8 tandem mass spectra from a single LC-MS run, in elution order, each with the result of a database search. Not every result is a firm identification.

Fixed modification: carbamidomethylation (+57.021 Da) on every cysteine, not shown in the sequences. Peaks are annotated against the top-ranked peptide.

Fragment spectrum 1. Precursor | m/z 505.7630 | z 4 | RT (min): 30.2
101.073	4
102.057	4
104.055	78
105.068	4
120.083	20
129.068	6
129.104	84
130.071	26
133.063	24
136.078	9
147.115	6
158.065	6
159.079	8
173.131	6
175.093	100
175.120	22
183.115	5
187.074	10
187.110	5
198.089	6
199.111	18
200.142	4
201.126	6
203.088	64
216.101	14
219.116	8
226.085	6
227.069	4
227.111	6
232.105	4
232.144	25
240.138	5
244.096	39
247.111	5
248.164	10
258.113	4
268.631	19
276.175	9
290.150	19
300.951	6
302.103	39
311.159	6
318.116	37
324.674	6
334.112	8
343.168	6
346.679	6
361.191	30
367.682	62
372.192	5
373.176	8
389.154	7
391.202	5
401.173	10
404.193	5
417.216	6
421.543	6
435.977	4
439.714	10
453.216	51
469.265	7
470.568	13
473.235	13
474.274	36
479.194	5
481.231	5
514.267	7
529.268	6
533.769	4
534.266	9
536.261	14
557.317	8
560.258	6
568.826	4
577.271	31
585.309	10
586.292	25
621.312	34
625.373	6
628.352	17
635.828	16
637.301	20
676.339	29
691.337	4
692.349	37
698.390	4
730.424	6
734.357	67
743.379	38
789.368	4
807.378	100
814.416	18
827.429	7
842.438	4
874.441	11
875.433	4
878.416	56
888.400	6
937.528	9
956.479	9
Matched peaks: [(147.115, "y1"), (248.164, "y2"), (514.267, "y4"), (585.309, "y5"), (698.390, "y6"), (827.429, "y7"), (956.479, "y8"), (586.292, "y10 2+"), (391.202, "y10 3+"), (635.828, "y11 2+"), (621.312, "b5"), (311.159, "b5 2+"), (129.104, "y1-H2O"), (533.769, "y9-H2O 2+"), (534.266, "y9-NH3 2+"), (691.337, "y12-NH3 2+"), (101.073, "immonium Q"), (102.057, "immonium E"), (136.078, "immonium Y")]
Shortlist:
* YVSRDQVSQEEIAHETK via the M+1 peak, 0.90

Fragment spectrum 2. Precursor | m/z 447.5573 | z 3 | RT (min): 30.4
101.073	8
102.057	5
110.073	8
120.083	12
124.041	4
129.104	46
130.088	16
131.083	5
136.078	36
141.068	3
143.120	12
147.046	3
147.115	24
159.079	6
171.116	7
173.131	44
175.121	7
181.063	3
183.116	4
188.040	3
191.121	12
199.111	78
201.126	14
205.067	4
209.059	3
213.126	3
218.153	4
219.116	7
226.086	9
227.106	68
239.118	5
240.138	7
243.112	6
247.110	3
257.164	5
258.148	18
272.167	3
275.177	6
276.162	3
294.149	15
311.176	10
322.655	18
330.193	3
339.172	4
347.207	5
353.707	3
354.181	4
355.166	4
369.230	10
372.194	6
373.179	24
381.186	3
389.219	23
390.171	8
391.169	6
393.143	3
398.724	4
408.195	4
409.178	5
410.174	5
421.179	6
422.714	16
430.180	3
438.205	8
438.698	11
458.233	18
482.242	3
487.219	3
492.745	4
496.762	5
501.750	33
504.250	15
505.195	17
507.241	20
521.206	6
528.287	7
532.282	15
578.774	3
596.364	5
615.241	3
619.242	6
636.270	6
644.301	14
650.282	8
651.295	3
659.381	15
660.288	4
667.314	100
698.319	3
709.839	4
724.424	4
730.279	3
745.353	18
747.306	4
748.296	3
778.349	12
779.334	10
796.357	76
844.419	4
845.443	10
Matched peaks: [(175.121, "y1"), (347.207, "y3"), (507.241, "y4"), (644.301, "y5"), (322.655, "y5 2+"), (745.353, "y6"), (373.179, "y6 2+"), (844.419, "y7"), (422.714, "y7 2+"), (458.233, "y8 2+"), (501.750, "y9 2+"), (226.086, "b2"), (339.172, "b3"), (492.745, "y9-H2O 2+"), (209.059, "b2-NH3"), (408.195, "b4-H2O"), (409.178, "b4-NH3"), (311.176, "a3"), (102.057, "immonium E"), (110.073, "immonium H")]
Shortlist:
* [Glu->pyro-Glu]-ENISAVTHCATR, 0.70

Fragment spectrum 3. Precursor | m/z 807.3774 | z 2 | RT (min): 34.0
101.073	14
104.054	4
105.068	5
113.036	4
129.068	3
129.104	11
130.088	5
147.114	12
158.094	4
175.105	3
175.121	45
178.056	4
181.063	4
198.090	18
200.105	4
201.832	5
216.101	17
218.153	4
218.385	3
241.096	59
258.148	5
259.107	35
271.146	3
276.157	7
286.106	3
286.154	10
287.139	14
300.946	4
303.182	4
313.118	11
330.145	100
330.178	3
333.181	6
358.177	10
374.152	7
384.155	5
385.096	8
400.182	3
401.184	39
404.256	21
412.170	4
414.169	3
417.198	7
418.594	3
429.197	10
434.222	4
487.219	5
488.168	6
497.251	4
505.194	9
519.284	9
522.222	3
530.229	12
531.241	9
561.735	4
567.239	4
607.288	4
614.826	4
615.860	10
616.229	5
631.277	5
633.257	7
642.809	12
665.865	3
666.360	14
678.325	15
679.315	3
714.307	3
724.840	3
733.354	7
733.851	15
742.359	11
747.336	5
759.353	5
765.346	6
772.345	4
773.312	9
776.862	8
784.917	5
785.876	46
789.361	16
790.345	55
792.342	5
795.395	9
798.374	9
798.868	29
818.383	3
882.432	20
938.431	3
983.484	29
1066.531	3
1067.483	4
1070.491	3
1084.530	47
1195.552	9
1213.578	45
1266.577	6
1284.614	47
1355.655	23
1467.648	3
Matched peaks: [(147.114, "y1"), (276.157, "y2"), (404.256, "y3"), (519.284, "y4"), (666.360, "y5"), (795.395, "y6"), (882.432, "y7"), (983.484, "y8"), (1084.530, "y9"), (1213.578, "y10"), (607.288, "y10 2+"), (1284.614, "y11"), (642.809, "y11 2+"), (1355.655, "y12"), (678.325, "y12 2+"), (742.359, "y13 2+"), (259.107, "b2"), (330.145, "b3"), (401.184, "b4"), (530.229, "b5"), (631.277, "b6"), (1467.648, "b13"), (129.104, "y1-H2O"), (130.088, "y1-NH3"), (258.148, "y2-H2O"), (1066.531, "y9-H2O"), (1195.552, "y10-H2O"), (733.354, "y13-H2O 2+"), (733.851, "y13-NH3 2+"), (241.096, "b2-H2O"), (313.118, "b3-NH3"), (384.155, "b4-NH3"), (714.307, "b7-H2O"), (798.374, "p-H2O 2+"), (798.868, "p-NH3 2+"), (200.105, "internal QA"), (271.146, "internal QAA"), (101.073, "immonium Q")]
Shortlist:
* [Carbamyl]-SQAAETTSEFDKEK, 0.90

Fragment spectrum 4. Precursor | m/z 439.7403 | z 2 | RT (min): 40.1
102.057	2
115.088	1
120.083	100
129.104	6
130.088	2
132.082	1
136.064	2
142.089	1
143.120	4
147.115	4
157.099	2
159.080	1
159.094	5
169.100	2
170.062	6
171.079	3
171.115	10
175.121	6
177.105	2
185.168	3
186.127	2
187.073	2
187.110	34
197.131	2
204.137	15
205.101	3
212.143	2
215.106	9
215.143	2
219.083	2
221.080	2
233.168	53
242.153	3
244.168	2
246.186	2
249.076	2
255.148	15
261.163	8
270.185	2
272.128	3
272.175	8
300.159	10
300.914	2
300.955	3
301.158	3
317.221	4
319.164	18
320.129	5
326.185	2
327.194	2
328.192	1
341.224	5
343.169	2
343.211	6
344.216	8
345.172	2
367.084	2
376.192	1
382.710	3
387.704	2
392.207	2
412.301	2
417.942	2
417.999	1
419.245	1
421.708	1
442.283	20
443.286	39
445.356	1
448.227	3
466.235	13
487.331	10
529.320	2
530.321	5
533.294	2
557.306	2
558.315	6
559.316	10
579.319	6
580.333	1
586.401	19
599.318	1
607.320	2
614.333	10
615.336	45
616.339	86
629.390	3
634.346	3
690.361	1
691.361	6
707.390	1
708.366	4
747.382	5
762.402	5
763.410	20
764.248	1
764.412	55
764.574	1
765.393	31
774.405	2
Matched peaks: [(147.115, "y1"), (204.137, "y2"), (319.164, "y3"), (466.235, "y4"), (579.319, "y5"), (708.366, "y6"), (765.393, "y7"), (171.115, "b2"), (300.159, "b3"), (129.104, "y1-H2O"), (130.088, "y1-NH3"), (186.127, "y2-H2O"), (187.110, "y2-NH3"), (448.227, "y4-H2O"), (690.361, "y6-H2O"), (747.382, "y7-H2O"), (143.120, "a2"), (320.129, "internal FN[Deamidated]G"), (376.192, "internal IFN[Deamidated]"), (102.057, "immonium E"), (120.083, "immonium F")]
Shortlist:
* IGEIFN[Deamidated]GK, 0.99

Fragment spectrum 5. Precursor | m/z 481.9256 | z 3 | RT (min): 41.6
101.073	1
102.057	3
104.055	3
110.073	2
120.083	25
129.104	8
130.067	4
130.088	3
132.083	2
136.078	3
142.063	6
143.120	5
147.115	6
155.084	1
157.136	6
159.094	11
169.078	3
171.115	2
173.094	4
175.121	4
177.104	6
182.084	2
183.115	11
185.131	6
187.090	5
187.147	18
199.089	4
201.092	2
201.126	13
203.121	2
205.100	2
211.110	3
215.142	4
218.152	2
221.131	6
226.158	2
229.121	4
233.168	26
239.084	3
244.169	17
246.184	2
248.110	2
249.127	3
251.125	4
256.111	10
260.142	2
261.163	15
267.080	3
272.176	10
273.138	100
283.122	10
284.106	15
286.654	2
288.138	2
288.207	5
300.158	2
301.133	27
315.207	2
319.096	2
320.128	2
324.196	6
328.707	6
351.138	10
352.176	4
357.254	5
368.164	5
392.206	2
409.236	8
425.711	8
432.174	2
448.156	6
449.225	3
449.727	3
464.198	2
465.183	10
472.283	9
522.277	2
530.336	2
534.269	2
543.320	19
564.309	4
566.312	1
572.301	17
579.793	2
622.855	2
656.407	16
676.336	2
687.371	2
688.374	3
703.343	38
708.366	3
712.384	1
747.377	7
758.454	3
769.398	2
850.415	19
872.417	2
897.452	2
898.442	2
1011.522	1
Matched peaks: [(147.115, "y1"), (218.152, "y2"), (769.398, "y7"), (898.442, "y8"), (449.727, "y8 2+"), (1011.522, "y9"), (579.793, "y10 2+"), (185.131, "b2"), (129.104, "y1-H2O"), (130.088, "y1-NH3"), (201.126, "y2-NH3"), (157.136, "a2"), (102.057, "immonium E"), (110.073, "immonium H"), (120.083, "immonium F")]
Shortlist:
* IATFLEEN[Deamidated]AHVAK, 0.55

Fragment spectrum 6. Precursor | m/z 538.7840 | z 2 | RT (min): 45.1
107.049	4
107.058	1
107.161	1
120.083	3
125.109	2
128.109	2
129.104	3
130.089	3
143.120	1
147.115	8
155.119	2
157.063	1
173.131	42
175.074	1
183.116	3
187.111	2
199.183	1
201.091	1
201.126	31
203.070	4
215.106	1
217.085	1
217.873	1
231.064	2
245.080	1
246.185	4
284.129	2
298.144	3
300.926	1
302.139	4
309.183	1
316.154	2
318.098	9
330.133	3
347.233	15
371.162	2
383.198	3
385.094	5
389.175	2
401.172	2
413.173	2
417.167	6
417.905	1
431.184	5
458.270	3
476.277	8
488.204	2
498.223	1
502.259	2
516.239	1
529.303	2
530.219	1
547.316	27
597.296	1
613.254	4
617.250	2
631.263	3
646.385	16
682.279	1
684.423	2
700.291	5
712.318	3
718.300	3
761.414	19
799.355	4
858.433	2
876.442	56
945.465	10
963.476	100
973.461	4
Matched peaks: [(147.115, "y1"), (246.185, "y2"), (347.233, "y3"), (476.277, "y4"), (547.316, "y5"), (646.385, "y6"), (761.414, "y7"), (876.442, "y8"), (963.476, "y9"), (201.126, "b2"), (316.154, "b3"), (431.184, "b4"), (129.104, "y1-H2O"), (130.089, "y1-NH3"), (458.270, "y4-H2O"), (529.303, "y5-H2O"), (858.433, "y8-H2O"), (945.465, "y9-H2O"), (183.116, "b2-H2O"), (298.144, "b3-H2O"), (413.173, "b4-H2O"), (712.318, "b7-H2O"), (173.131, "a2"), (175.074, "internal SD-CO"), (187.111, "internal DV-CO"), (201.091, "internal AE"), (203.070, "internal SD"), (215.106, "internal DV"), (231.064, "internal DD"), (284.129, "internal AET-H2O"), (302.139, "internal AET"), (318.098, "internal SDD"), (330.133, "internal DDV"), (401.172, "internal DDVA"), (417.167, "internal SDDV")]
Shortlist:
* ISDDVAETVK, 0.99

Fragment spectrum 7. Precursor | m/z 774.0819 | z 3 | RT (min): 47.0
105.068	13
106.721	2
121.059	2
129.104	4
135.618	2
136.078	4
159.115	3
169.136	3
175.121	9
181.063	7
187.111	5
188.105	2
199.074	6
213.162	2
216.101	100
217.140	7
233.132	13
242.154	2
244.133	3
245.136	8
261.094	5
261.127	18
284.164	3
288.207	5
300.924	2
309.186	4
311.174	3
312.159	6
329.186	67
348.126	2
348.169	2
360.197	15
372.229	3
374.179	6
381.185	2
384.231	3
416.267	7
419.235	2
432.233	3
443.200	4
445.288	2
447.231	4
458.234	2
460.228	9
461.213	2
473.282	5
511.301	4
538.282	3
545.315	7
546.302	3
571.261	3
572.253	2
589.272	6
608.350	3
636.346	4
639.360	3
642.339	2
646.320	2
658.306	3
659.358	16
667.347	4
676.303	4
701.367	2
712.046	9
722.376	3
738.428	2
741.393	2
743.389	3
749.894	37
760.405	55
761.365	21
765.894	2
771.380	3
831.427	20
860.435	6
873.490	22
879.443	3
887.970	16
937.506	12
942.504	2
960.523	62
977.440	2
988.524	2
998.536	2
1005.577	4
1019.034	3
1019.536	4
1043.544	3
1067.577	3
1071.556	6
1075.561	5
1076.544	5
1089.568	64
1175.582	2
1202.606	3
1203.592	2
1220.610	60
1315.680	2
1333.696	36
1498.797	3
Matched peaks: no ion series assigned
Shortlist: no peptide assigned

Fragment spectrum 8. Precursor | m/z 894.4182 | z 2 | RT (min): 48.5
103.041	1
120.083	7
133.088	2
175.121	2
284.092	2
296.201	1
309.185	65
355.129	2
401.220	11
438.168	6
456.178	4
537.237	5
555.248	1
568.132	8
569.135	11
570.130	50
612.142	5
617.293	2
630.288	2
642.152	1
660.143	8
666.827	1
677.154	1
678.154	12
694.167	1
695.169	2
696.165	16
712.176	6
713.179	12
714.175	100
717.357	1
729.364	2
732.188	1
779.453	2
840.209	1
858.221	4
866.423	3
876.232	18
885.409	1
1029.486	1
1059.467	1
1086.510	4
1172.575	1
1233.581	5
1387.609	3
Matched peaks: [(175.121, "y1"), (401.220, "y3"), (630.288, "y5"), (729.364, "y6"), (866.423, "y7"), (1029.486, "y8"), (1086.510, "y9"), (1233.581, "y10"), (617.293, "y10 2+"), (666.827, "y11 2+"), (717.357, "y12 2+"), (284.092, "b3"), (355.129, "b4"), (456.178, "b5"), (555.248, "b6"), (1059.467, "b10"), (1387.609, "b13"), (438.168, "b5-H2O"), (537.237, "b6-H2O"), (885.409, "p-H2O 2+"), (120.083, "immonium F")]
Shortlist:
* EN[Ammonia-loss]GATVFGYHVNDPER, 0.70

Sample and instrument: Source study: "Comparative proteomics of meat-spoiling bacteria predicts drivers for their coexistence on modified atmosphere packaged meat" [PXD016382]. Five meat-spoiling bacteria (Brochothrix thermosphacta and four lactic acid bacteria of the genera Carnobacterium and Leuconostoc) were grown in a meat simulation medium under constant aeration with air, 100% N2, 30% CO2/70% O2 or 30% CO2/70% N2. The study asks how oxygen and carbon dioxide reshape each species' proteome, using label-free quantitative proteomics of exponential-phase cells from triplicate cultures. Sample details: material: bacterial cells; medium: meat simulation medium; time: exponential growth phase. The proteins were cleaved with trypsin. Mass spectrometer: Q Exactive HF-X. Fragmentation method: HCD.